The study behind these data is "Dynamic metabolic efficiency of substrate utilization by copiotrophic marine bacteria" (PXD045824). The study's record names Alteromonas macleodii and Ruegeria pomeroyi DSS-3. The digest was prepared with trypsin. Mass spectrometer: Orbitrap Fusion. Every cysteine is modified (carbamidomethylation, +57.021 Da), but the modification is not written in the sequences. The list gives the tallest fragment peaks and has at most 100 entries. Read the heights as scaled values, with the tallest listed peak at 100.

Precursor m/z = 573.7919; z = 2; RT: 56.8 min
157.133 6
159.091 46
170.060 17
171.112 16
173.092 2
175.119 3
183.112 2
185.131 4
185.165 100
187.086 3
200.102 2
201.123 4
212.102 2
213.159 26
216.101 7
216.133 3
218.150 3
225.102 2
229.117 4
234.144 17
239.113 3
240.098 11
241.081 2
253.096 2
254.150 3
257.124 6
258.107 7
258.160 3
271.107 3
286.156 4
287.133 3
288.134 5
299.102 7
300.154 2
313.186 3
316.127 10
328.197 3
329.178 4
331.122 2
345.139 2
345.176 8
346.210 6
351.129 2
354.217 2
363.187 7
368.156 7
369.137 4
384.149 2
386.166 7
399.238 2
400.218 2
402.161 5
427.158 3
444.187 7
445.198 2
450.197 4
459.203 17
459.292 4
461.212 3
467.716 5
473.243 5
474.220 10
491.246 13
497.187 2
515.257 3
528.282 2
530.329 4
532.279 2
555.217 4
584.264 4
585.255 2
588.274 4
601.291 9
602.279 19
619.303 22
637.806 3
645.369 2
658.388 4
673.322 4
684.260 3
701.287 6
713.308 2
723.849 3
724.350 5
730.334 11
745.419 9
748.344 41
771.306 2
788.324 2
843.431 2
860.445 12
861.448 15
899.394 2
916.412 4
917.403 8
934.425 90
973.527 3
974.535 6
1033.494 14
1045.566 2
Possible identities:
* IVWEQQESK (0.99)
Mods: none
Molecular formula: C51H79N13O17
Calculated monoisotopic mass: 1145.5717 Da
Explained intensity: 67%
Protein's organism: Ruegeria pomeroyi
Annotation: 159.091 -> imm W; 185.165 -> a(2); 213.159 -> b(2); 216.133 -> y(2)-18; 234.144 -> y(2); 240.098 -> internal EQ-18; 257.124 -> internal QQ; 258.107 -> internal EQ; 258.160 -> internal VW-28; 286.156 -> internal VW; 288.134 -> internal WE-28; 316.127 -> internal WE; 345.139 -> internal QES; 345.176 -> y(3)-18; 363.187 -> y(3); 368.156 -> internal EQQ-18; 386.166 -> internal EQQ; 399.238 -> b(3); 444.187 -> internal WEQ; 459.203 -> y(7)-17^2; 467.716 -> y(7)^2; 474.220 -> y(4)-17; 491.246 -> y(4); 528.282 -> b(4); 601.291 -> y(5)-18; 602.279 -> y(5)-17; 619.303 -> y(5); 730.334 -> y(6)-18; 748.344 -> y(6); 916.412 -> y(7)-18; 917.403 -> y(7)-17; 934.425 -> y(7); 1033.494 -> y(8)
Likely co-fragmented peptide: VAIDSGAAIQAK (2+, m/z 572.32): 171.112 -> b(2); 218.150 -> y(2); 346.210 -> y(3); 459.292 -> y(4); 530.329 -> y(5); 658.388 -> y(7); 745.419 -> y(8); 860.445 -> y(9); 973.527 -> y(10)